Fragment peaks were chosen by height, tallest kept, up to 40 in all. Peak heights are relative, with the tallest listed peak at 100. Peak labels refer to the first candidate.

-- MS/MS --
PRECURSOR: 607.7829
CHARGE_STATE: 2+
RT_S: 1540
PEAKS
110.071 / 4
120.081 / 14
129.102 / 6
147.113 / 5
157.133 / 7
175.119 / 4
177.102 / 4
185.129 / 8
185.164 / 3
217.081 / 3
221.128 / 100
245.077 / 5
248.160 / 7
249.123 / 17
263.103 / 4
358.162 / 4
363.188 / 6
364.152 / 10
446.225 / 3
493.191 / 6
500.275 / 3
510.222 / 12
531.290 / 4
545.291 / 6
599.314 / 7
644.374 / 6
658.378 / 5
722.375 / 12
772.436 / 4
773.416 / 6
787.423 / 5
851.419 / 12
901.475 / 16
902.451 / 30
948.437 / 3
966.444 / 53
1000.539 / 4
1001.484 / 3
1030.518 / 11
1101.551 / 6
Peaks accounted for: a2 at 221.128, y8 at 966.444, y8-CH4SO at 902.451, b2 at 249.123, immonium F at 120.081, y6 at 722.375, y7 at 851.419, y4 at 510.222, b3 at 364.152, y2 at 248.160, y1-H2O at 129.102, y3 at 363.188, y5-CH4SO at 545.291, b4 at 493.191, internal-DE at 245.077, y6-CH4SO at 658.378, y7-CH4SO at 787.423, y1 at 147.113, internal-DEI at 358.162, internal-FD at 263.103, y8-H2O at 948.437, y4-CH4SO at 446.225, internal-DT at 217.081
First choice: TFDEIVM[Oxidation]DTK
Confidence: 0.99
Alternatives: none
Explained intensity: 77%
Neutral mass: 1213.551 Da

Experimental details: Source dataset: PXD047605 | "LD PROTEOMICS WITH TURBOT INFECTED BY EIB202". Sample organism: Scophthalmus maximus. Liver homogenised in sucrose buffer, lipid droplets purified by ultracentrifugation and washing, proteins extracted; 4D label-free LC-MS/MS on Q Exactive HF. Conditions of this sample: material: liver lipid droplets; time: 48 hours post-injection; treatment: PBS injection (control). Cleaved with trypsin. Fragment spectra were generated by HCD and measured on Q Exactive HF.